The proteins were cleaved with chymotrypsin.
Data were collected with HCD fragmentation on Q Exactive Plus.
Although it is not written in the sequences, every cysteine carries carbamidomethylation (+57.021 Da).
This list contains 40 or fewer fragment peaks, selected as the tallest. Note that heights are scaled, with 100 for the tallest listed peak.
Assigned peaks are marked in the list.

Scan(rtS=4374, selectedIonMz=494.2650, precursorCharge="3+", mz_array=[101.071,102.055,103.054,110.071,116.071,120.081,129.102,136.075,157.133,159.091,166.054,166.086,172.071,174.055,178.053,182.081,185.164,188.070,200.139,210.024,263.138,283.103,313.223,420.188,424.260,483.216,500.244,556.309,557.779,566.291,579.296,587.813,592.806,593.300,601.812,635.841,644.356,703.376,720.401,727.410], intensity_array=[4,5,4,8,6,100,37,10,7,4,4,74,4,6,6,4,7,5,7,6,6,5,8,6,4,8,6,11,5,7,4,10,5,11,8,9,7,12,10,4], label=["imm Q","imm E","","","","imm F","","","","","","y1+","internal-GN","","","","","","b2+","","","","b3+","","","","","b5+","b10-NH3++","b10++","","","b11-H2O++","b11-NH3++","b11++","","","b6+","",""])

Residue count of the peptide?
It has 13 residues.

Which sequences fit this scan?
KALQDFKEGNAIF, high